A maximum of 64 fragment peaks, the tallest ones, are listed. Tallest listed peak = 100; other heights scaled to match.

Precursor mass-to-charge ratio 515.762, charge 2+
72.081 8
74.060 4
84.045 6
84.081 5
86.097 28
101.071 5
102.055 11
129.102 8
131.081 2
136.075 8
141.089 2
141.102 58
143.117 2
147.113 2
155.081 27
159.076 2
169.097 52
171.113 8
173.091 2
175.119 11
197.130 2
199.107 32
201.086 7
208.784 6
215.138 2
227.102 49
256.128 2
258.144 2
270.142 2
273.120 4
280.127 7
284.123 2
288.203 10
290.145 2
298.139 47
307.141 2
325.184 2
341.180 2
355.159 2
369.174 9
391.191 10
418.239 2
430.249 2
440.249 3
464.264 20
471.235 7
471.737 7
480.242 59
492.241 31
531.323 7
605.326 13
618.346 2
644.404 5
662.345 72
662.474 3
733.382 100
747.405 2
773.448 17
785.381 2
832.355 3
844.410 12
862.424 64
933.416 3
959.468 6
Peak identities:
- y2 +RD, 290.145
- y3 +T, 391.191
- y4 +T, 492.241
- y5 +L, 605.326
- y6 +G, 662.345
- y7 +A, 733.382
- y8 +E, 862.424
- y9 +P, 959.468
- y9(2+), 480.242
- b2 +AP, 169.097
- b3 +E, 298.139
- b4 +A, 369.174
- y2-NH3, 273.120
- y8-H2O, 844.410
- y9-H2O(2+), 471.235
- b3-H2O, 280.127
- a2, 141.102
- a3, 270.142
- a4, 341.180
- internal-GL-CO, 143.117
- internal-GL, 171.113
- internal-EA-CO, 173.091
- internal-LT-H2O, 197.130
- internal-PE-CO, 199.107
- internal-EA, 201.086
- internal-LT, 215.138
- internal-PE, 227.102
- internal-PEAG, 355.159
- T immonium, 74.060
- E-H2O immonium, 84.045
- L/I immonium, 86.097
- E immonium, 102.055
- y9-H2O(2+)+i, 471.737
Match: APEAGLTTRD [99%]
Molecular formula: C42H71N13O17; Calculated mass: 1029.5091 Da; Explained intensity: 80%; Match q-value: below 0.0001; Taxon: Amycolatopsis mediterranei; Neutral mass: 1029.509 Da

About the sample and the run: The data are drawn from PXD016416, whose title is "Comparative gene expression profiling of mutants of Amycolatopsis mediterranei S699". Organism of origin: Amycolatopsis mediterranei S699. Conditions of this sample: material: cells. Proteins were digested with trypsin. These spectra were measured on Q Exactive.